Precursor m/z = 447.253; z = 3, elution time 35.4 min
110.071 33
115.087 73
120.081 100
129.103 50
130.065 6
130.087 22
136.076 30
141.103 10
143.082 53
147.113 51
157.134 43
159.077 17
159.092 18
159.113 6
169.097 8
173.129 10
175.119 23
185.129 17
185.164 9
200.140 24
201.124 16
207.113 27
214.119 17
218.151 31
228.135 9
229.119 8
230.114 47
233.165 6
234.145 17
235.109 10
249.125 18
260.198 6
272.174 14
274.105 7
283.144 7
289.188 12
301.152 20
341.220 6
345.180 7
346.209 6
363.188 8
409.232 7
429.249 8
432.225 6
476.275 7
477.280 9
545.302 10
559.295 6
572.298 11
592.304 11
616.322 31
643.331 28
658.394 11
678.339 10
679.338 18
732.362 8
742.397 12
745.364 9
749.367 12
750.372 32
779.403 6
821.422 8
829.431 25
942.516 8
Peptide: ALVNLSVAYHPR
Conf.: 99%
Formula: C61H98N18O16; Calculated mass: 1338.7408 Da; Matched intensity: 22%; Bonds covered: 9 of 11; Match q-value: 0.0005
Interpreted peaks:
| m/z | ion |
|---|---|
| 110.071 | H immonium |
| 136.076 | Y immonium |
| 157.134 | a2 |
| 175.119 | y1 |
| 185.129 | b2 |
| 272.174 | y2 |
| 363.188 | y6-NH3^2+ |
| 409.232 | y3 |
| 572.298 | y4 |
| 643.331 | y5 |
| 742.397 | y6 |
| 829.431 | y7 |
| 942.516 | y8 |
Apparently also in the isolation window: AAASPVRAQAAGAAK, 3+, precursor 447.25. Ions: b2 143.082, y1 147.113, b3 214.119, y2 218.151, y3 289.188, b4 301.152, y4 346.209

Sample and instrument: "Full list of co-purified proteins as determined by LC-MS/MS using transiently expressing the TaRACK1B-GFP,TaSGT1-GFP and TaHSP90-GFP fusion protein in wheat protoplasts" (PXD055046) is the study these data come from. This sample is of Triticum aestivum origin. The sample: material: protoplasts; genotype: transient expression of TaSGT1-GFP; treatment: bait TaSGT1-GFP; time: 16 h after transfection; extract: immunoprecipitation eluate. The peptides result from digestion with trypsin. Note that fragmentation was by HCD.